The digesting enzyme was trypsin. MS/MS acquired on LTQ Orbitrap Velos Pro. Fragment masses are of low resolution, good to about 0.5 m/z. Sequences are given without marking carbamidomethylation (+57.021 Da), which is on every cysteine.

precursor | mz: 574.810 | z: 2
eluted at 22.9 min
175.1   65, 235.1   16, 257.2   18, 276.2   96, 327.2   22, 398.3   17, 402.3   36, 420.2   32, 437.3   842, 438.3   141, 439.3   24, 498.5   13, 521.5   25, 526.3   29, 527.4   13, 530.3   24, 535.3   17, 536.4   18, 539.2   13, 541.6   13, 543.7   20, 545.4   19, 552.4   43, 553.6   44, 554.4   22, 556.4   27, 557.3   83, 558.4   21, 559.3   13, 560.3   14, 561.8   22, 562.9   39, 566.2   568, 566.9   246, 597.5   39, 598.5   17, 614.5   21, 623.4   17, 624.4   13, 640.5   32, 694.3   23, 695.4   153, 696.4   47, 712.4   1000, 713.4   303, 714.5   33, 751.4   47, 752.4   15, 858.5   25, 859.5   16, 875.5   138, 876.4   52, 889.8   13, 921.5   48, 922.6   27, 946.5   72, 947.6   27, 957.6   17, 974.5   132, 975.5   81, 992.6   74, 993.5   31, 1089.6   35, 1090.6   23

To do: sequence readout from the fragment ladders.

Precursor m/z = 574.810, charge = 2+, neutral mass = 1147.605 Da.

Start at 19.018 (water plus a proton) and follow the y series from the C-terminus:
y1 175.1: +156.1 = R
y3 437.3: +262.2 = perhaps D + F, or D + M(+15.99), or M + M, or V + Y (order unknown)
y4 552.4: +115.1 = D
y? 751.4: +199.0 = perhaps A + K/Q (order unknown)
y? 921.5: +170.1 = perhaps A + V, or G + L/I (order unknown)
y? 992.6: +71.1 = A
Last y ion to MH+: 156.0 = R

b fragments, read from the N-terminus, starting with one proton (1.007):
b? 526.3: +525.3 = a gap that this step does not resolve
b? 597.5: +71.2 = A
b? 712.4: +114.9 = D
b? 875.5: +163.1 = Y
b? 974.5: +99.0 = V
MH+ less water exceeds the last b ion by 156.1, corresponding to R

From b 526.3, y 751.4 and the neutral mass: 128.1 = perhaps K/Q, or A + G (order unknown)

From these steps alone: RA{170.1}{128.1}ADYVR.

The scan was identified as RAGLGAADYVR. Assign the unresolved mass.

- GL: calculated 170.106, observed 170.1
- GA: calculated 128.059, observed 128.1
Whole peptide: calculated 1147.610 Da, measured 1147.605.

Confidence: 99%
Annotated peaks: 712.4: b8 | 437.3: y3 | 566.2: precursor-H2O^2+ | 713.4: b8 13C | 695.4: b8-NH3 | 875.5: b9 | 974.5: b10 | 992.6: y10 | 946.5: a10 | 175.1: y1 | 876.4: b9 13C | 921.5: y9 | 696.4: b8-NH3 13C | 751.4: y7 | 552.4: y4 | 597.5: b7 | 420.2: y3-NH3 | 993.5: y10 13C | 526.3: b6 | 922.6: y9 13C | 858.5: b9-NH3 | 598.5: b7 13C | 859.5: b9-NH3 13C | 752.4: y7 13C | 527.4: b6 13C